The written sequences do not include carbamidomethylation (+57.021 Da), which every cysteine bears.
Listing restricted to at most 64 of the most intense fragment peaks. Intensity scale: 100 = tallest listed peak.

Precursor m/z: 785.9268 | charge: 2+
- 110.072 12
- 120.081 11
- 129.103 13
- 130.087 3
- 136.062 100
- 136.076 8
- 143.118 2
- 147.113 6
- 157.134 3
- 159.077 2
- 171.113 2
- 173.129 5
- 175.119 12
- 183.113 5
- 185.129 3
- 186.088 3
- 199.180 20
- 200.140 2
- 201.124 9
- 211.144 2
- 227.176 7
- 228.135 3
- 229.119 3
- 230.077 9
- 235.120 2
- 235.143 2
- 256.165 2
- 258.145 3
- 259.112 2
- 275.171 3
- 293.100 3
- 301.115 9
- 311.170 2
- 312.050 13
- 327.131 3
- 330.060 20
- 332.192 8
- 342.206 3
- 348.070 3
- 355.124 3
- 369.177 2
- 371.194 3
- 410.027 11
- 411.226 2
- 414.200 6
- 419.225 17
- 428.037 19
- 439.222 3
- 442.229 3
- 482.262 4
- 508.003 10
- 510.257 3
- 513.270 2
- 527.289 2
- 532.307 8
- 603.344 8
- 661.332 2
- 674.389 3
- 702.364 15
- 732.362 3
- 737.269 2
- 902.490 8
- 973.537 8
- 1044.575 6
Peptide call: LLDNAAADLAAISGQK
Confidence: 90%
PTMs: none; Chemical formula: C67H115N19O24; Cleavages seen: 12 of 15; Order not fixed by the main ion series: N4-A5, D8-L9
Peak annotations:
- 199.18: a2
- 419.23: y4
- 129.10: y1-H2O
- 301.12: internal DNA
- 603.34: y6
- 902.49: y9
- 332.19: y3
- 973.54: y10
- 532.31: y5
- 227.18: b2
- 147.11: y1
- 1044.58: y11
- 414.20: internal LDNA
- 130.09: y1-NH3
- 674.39: y7
- 371.19: internal AADL
- 258.15: y2-NH3
- 510.26: b5-NH3
- 342.21: b3
- 439.22: b4-NH3
- 275.17: y2
- 527.29: b5
- 256.17: internal LAA

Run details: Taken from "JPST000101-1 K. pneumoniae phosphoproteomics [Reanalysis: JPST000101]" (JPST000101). The sample originates from Klebsiella pneumoniae. Sample details: extract: phosphopeptide enrichment. The protein sample was treated with trypsin for digestion. Mass spectrometer: TripleTOF 5600.